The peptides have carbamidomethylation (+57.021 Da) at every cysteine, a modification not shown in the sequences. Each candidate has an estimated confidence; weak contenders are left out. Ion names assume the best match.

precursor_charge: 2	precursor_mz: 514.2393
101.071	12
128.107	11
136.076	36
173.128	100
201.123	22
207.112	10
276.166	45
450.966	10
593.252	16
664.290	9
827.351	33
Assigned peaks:
y2: 276.17
y5: 593.25
y6: 664.29
y7: 827.35
b2: 201.12
a2: 173.13
immonium Y: 136.08
Candidate peptides:
1) TVYASDDTR | 99%
PTMs: none | Chemical formula: C42H66N12O18 | Calculated monoisotopic mass: 1026.4618 Da | Precursor mass error: +2.2 ppm | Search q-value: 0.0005 | Source protein: Cadherin-1 (CDH1, F6Y0D9) | Location: 66-74

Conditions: Species sampled: Equus caballus. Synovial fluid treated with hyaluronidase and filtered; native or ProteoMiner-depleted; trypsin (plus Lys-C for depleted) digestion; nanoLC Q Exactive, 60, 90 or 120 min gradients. Recorded for this sample: material: synovial fluid; extract: ProteoMiner depleted. The protease used was trypsin. The instrument in this experiment was Q Exactive.